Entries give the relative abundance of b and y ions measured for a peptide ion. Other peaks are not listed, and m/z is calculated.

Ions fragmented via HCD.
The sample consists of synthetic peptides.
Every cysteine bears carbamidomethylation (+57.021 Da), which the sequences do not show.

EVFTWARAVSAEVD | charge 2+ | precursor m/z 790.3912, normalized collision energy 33
ion 134.045: 270 y1;
ion 229.118: 460 b2;
ion 233.113: 520 y2;
ion 362.156: 90 y3;
ion 376.187: 150 b3;
ion 433.193: 50 y4;
ion 477.234: 80 b4;
ion 734.351: 60 b6;
ion 846.432: 140 y8;
ion 890.452: 120 b7;
ion 917.469: 310 y9;
ion 961.489: 240 b8;
ion 1060.557: 550 b9;
ion 1103.548: 240 y10;
ion 1147.589: 200 b10;
ion 1204.596: 250 y11;
ion 1218.627: 410 b11;
ion 1347.669: 1000 b12;
ion 1351.664: 170 y12

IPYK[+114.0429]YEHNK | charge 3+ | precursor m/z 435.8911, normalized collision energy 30
ion 147.113: 60 y1;
ion 199.611: 10 y3^2+;
ion 211.144: 40 b2;
ion 261.156: 190 y2;
ion 466.733: 140 y6^2+;
ion 523.259: 10 b7^2+;
ion 527.257: 60 y4;
ion 548.265: 300 y7^2+;
ion 580.280: 10 b8^2+;
ion 596.791: 1000 y8^2+;
ion 690.321: 220 y5;
ion 932.458: 210 y6;
ion 1095.522: 80 y7

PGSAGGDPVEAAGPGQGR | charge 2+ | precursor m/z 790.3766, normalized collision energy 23
ion 175.119: 20 y1;
ion 232.140: 60 y2;
ion 242.114: 20 b3;
ion 313.151: 70 b4;
ion 370.172: 20 b5;
ion 427.194: 20 b6;
ion 514.273: 100 y5;
ion 542.221: 1000 b7;
ion 571.295: 210 y6;
ion 642.332: 130 y7;
ion 669.823: 40 y15^2+;
ion 713.369: 230 y8;
ion 738.342: 100 b9;
ion 741.850: 40 y17^2+;
ion 842.411: 110 y9;
ion 867.384: 120 b10;
ion 938.421: 60 b11;
ion 1009.458: 150 b12;
ion 1038.533: 940 y11;
ion 1066.480: 50 b13;
ion 1153.560: 40 y12;
ion 1210.581: 60 y13;
ion 1267.603: 100 y14;
ion 1338.640: 40 y15;
ion 1348.613: 20 b16

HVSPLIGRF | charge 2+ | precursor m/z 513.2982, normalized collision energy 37
ion 166.086: 50 y1;
ion 237.135: 770 b2;
ion 322.187: 20 y2;
ion 324.167: 80 b3;
ion 351.719: 20 y6^2+;
ion 379.209: 60 y3;
ion 430.759: 10 b8^2+;
ion 492.293: 60 y4;
ion 534.303: 20 b5;
ion 605.377: 40 y5;
ion 702.430: 330 y6;
ion 789.462: 1000 y7;
ion 888.530: 300 y8

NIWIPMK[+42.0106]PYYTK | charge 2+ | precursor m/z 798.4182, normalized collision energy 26
ion 228.134: 190 b2;
ion 414.214: 470 b3;
ion 527.298: 100 b4;
ion 535.273: 210 y8^2+;
ion 591.815: 20 y9^2+;
ion 671.340: 130 y5;
ion 684.855: 20 y10^2+;
ion 841.445: 30 y6;
ion 972.486: 20 y7;
ion 1069.539: 1000 y8;
ion 1182.623: 150 y9;
ion 1368.702: 110 y10

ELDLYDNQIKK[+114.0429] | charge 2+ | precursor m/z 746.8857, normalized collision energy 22
ion 243.134: 130 b2;
ion 261.156: 520 y1;
ion 358.161: 490 b3;
ion 389.251: 640 y2;
ion 471.245: 270 b4;
ion 502.335: 220 y3;
ion 511.767: 90 y7^2+;
ion 568.309: 130 y8^2+;
ion 616.812: 30 b10^2+;
ion 625.822: 430 y9^2+;
ion 630.393: 80 y4;
ion 634.308: 200 b5;
ion 682.364: 100 y10^2+;
ion 744.436: 350 y5;
ion 749.335: 120 b6;
ion 859.463: 940 y6;
ion 863.378: 40 b7;
ion 991.437: 130 b8;
ion 1022.527: 1000 y7;
ion 1104.521: 220 b9;
ion 1135.611: 260 y8;
ion 1232.616: 140 b10;
ion 1250.638: 350 y9